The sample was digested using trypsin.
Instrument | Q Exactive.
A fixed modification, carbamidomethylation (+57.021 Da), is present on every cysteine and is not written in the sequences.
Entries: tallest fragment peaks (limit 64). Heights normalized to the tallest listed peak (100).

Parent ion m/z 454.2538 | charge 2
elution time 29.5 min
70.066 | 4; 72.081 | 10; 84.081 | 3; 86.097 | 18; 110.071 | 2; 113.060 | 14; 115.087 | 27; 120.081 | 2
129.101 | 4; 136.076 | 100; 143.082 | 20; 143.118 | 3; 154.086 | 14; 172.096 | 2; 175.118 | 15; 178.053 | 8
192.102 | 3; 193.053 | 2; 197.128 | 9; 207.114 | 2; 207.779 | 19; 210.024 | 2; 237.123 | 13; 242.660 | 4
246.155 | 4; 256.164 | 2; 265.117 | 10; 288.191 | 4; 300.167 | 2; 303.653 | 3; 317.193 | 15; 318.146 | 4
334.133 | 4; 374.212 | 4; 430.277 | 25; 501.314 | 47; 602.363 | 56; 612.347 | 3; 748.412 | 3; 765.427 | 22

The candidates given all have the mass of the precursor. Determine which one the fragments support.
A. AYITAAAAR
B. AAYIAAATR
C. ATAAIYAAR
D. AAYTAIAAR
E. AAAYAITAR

Choose D, AAYTAIAAR.

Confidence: almost certain, 99%
Assignments:
86.10  L/I immonium
115.09  a_2
136.08  Y immonium
143.08  b_2
175.12  y_1
237.12  int YT-CO
246.16  y_2
256.16  int AIA
265.12  int YT
300.17  y_3-NH3
317.19  y_3
374.21  y_7-H2O²⁺
430.28  y_4
501.31  y_5
602.36  y_6
765.43  y_7